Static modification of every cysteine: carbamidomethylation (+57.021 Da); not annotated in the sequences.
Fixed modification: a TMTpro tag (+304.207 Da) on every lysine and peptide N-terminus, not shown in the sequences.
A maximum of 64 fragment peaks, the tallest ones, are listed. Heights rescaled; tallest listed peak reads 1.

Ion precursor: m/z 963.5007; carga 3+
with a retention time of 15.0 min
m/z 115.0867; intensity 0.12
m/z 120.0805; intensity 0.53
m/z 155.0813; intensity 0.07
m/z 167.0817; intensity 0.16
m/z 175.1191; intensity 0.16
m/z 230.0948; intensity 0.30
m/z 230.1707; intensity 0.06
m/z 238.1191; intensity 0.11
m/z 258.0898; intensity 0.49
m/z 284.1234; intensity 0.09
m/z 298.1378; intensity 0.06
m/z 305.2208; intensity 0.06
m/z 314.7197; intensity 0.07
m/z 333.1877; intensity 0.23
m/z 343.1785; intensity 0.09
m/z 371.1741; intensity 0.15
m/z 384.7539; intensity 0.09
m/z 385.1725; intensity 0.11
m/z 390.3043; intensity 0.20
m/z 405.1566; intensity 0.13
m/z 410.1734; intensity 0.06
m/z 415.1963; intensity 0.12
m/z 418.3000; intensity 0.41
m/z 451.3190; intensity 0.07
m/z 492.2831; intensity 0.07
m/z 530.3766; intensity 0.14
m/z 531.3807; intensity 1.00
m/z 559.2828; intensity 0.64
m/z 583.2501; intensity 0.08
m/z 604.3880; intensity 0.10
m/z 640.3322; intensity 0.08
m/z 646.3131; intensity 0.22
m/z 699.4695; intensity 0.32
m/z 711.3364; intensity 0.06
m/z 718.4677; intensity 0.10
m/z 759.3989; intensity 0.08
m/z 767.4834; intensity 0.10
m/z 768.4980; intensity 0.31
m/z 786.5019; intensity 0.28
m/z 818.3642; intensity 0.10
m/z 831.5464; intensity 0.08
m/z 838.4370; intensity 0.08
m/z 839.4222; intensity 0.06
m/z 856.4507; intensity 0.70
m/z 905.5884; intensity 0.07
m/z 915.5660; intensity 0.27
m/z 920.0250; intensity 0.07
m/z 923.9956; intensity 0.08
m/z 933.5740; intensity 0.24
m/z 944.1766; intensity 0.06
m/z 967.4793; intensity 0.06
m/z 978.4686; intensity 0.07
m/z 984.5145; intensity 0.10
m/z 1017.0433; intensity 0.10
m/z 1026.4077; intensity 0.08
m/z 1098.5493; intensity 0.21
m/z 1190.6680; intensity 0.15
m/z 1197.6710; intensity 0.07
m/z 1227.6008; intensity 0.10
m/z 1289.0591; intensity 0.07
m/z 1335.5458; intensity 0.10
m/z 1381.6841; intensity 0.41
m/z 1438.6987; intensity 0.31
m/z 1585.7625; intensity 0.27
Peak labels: {"120.08": "imm(F)", "155.08": "internal-GP", "175.12": "y1", "230.09": "internal-PC-CO", "258.09": "internal-PC", "284.12": "internal-PGE", "298.14": "internal-PEA", "333.19": "y3", "371.17": "internal-PCI", "385.17": "internal-SPEA", "390.30": "a1", "405.16": "internal-FPC", "418.30": "b1", "531.38": "b2", "559.28": "y5", "646.31": "y6", "699.47": "b4", "711.34": "y14-NH3²⁺", "759.40": "y7", "768.50": "b5-H2O", "786.50": "b5", "838.44": "y8-H2O", "839.42": "y8-NH3", "856.45": "y8", "915.57": "b6-H2O", "933.57": "b6", "967.48": "y9-NH3", "978.47": "y18²⁺", "984.51": "y9", "1098.55": "y10", "1190.67": "b8", "1227.60": "y11", "1381.68": "y13", "1438.70": "y14", "1585.76": "y15"}
Top candidate: LLPASFPCIFGPGENQPLSPEASR - 99%
Calculated mass: 2887.4863 Da; Explained intensity: 77%; Backbone bonds with an ion: 18 of 23; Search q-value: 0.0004; Source protein: 5-oxoprolinase (OPLAH, O14841); Organism: Homo sapiens

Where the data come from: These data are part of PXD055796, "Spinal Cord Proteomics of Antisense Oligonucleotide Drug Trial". The sample is from Homo sapiens. The sample: run type: fraction series; material: spinal cord tissue; extract: high-pH reversed-phase peptide fraction; fraction: 28. The protease used was trypsin. Run on Orbitrap Astral, fragmented with HCD.